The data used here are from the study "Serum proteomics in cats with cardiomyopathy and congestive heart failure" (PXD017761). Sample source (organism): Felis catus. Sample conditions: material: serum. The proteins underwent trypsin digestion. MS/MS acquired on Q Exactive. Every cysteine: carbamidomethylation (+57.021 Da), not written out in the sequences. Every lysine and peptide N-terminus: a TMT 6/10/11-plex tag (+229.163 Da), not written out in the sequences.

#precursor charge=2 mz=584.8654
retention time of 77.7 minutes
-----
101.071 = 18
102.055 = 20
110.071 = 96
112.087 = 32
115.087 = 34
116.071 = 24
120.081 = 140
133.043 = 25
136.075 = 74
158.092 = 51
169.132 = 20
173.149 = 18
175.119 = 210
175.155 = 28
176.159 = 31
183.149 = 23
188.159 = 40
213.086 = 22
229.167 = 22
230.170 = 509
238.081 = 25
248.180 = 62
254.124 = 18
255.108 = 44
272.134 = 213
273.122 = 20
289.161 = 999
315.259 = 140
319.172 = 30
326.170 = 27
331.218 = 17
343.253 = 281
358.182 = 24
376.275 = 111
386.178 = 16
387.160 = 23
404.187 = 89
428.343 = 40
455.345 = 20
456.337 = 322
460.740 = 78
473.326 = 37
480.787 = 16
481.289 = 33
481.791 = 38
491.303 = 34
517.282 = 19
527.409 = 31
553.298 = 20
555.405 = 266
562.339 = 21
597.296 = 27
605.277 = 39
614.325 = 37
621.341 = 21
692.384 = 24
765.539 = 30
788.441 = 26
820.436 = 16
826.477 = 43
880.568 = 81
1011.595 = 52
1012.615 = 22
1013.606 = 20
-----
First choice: IIVPLN[Deamidated]NR
Reliability: 99%
Other candidates: nothing close
PTMs: deamidation on N6
Chemical formula: C50[13C]4H94N13[15N]O14
Monoisotopic mass: 1167.7178 Da
Explained intensity: 69%
Cleavages seen: 6 of 7
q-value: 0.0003
Source protein: Joining chain of multimeric IgA and IgM (AK6, A0ABI7X8W1)
Location: 132-139
Organism: Felis catus
Measured neutral mass: 1167.716 Da
Order not shown by the fragments: P4-L5
Ions assigned:
-----
101.071 = 18 (?)
102.055 = 20 (?)
110.071 = 96 (?)
112.087 = 32 (imm(R-NH3))
115.087 = 34 (?)
116.071 = 24 (?)
120.081 = 140 (?)
133.043 = 25 (?)
136.075 = 74 (?)
158.092 = 51 (y1-NH3)
169.132 = 20 (?)
173.149 = 18 (?)
175.119 = 210 (y1)
175.155 = 28 (?)
176.159 = 31 (?)
183.149 = 23 (?)
188.159 = 40 (?)
213.086 = 22 (?)
229.167 = 22 (?)
230.170 = 509 (whole tag)
238.081 = 25 (?)
248.180 = 62 (?)
254.124 = 18 (?)
255.108 = 44 (?)
272.134 = 213 (y2-NH3)
273.122 = 20 (?)
289.161 = 999 (y2)
315.259 = 140 (a1)
319.172 = 30 (?)
326.170 = 27 (internal-PLN[Deamidated])
331.218 = 17 (?)
343.253 = 281 (b1)
358.182 = 24 (?)
376.275 = 111 (?)
386.178 = 16 (y3-H2O)
387.160 = 23 (y3-NH3)
404.187 = 89 (y3)
428.343 = 40 (a2)
455.345 = 20 (?)
456.337 = 322 (b2)
460.740 = 78 (?)
473.326 = 37 (?)
480.787 = 16 (?)
481.289 = 33 (?)
481.791 = 38 (?)
491.303 = 34 (?)
517.282 = 19 (?)
527.409 = 31 (a3)
553.298 = 20 (?)
555.405 = 266 (b3)
562.339 = 21 (?)
597.296 = 27 (y5-NH3)
605.277 = 39 (?)
614.325 = 37 (y5)
621.341 = 21 (?)
692.384 = 24 (?)
765.539 = 30 (b5)
788.441 = 26 (?)
820.436 = 16 (?)
826.477 = 43 (y7)
880.568 = 81 (b6)
1011.595 = 52 (?)
1012.615 = 22 (?)
1013.606 = 20 (?)
-----